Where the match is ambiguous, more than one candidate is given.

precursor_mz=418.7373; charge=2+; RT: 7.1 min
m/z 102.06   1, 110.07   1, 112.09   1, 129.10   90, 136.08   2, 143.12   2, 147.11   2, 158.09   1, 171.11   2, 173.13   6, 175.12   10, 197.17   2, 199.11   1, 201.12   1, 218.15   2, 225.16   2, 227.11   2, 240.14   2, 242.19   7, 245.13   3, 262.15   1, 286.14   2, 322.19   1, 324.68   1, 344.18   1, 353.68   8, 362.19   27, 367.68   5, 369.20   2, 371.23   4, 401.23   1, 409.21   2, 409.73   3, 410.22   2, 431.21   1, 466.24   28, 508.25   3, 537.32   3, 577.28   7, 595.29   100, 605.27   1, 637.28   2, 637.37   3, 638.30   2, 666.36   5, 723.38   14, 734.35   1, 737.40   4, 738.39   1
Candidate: LKEGFSR
Estimated probability: 99%
Modifications: none | Backbone bonds with an ion: 5 of 6 | Protein's organism: Acididesulfobacillus acetoxydans | Neutral mass: 835.460 Da | Order taken from the database: G4-F5
Fragment ions: 102.06: E immonium, 112.09: R-NH3 immonium, 158.09: y_1-NH3, 175.12: y_1, 225.16: b_2-NH3, 242.19: b_2, 245.13: y_2-NH3, 262.15: y_2, 353.68: y_6-NH3²⁺, 362.19: y_6²⁺, 371.23: b_3, 409.73: parent-H2O²⁺, 410.22: parent-NH3²⁺, 466.24: y_4, 577.28: y_5-H2O, 595.29: y_5, 723.38: y_6

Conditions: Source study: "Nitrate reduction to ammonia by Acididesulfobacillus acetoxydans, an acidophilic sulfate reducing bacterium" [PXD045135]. Derived from Acididesulfobacillus acetoxydans. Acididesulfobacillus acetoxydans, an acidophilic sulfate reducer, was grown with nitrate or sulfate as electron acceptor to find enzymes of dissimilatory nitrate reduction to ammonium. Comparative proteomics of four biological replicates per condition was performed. Conditions of this sample: strain: DSM 29876; material: cells; medium: anoxic basal medium with glycerol and yeast extract; time: mid-exponential phase; treatment: nitrate as electron acceptor (20 mM nitrate). The protease used was trypsin. Measured on Orbitrap Exploris 480 (HCD).